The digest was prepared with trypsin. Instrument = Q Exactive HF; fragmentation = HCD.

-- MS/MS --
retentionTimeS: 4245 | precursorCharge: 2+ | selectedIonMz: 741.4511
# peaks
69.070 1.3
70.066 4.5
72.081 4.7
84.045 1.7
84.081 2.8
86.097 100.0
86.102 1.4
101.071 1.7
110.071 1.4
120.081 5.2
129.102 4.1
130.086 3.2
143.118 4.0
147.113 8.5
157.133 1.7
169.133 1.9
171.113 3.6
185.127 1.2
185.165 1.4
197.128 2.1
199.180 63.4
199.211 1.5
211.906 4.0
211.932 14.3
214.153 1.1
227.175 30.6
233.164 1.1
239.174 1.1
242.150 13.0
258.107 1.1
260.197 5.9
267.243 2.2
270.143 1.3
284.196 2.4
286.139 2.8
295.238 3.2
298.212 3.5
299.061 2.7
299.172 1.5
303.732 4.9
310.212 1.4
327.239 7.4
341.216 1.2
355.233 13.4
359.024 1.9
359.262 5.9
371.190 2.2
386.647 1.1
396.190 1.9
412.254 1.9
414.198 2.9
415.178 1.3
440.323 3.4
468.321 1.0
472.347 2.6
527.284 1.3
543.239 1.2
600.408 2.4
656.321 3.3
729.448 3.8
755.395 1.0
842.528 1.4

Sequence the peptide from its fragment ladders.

The precursor at m/z 741.4511 with charge 2+ has a neutral mass of 1480.888 Da.

y series, C-terminal residue first, counted from water plus a proton (19.018):
y1 147.113: +128.095 = K
y2 260.197: +113.084 = L/I
y3 359.262: +99.065 = V
y4 472.347: +113.085 = L/I
y5 600.408: +128.061 = Q
y6 729.448: +129.040 = E
y7 842.528: +113.080 = L/I
The last y ion falls 639.37 short of MH+, which corresponds to a stretch of undetermined residues

b ladder (N-terminus first), start = proton (1.007):
b2 227.175: +226.168 = maybe L/I + L/I
b3 298.212: +71.037 = A
b4 355.233: +57.021 = G
b5 468.321: +113.088 = L/I

b 468.321 plus y 842.528 differs from the neutral mass plus two protons by 172.05 = a gap consistent with D + G

The steps fix [gap 226.168]AGL[gap 172.05]LEQLVLK, where a mass stands for residues that they leave open. Any L could be I.

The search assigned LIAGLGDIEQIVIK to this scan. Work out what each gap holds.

LI accounts for the 226.168 gap (calc. 226.168).
GD accounts for the 172.05 gap (calc. 172.048).
Peptide mass: 1480.886 Da (calculated).

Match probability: 99%
Fragment ions: Imm-V at 72.081 | Imm-E-H2O at 84.045 | Imm-K-NH3 at 84.081 | Imm-L/I at 86.097 | Imm-Q at 101.071 | y1-H2O at 129.102 | y1-NH3 at 130.086 | GL-CO internal at 143.118 | y1 at 147.113 | IA-CO internal at 157.133 | GL internal at 171.113 | IA internal at 185.127 | a2 at 199.180 | QI-CO internal at 214.153 | b2 at 227.175 | QI internal at 242.150 | EQ internal at 258.107 | y2 at 260.197 | LGD internal at 286.139 | b3 at 298.212 | AGLG internal at 299.172 | a4 at 327.239 | QIV internal at 341.216 | b4 at 355.233 | y3 at 359.262 | IEQ internal at 371.190 | a5 at 440.323 | b5 at 468.321 | y4 at 472.347 | y5 at 600.408 | y6 at 729.448 | y7 at 842.528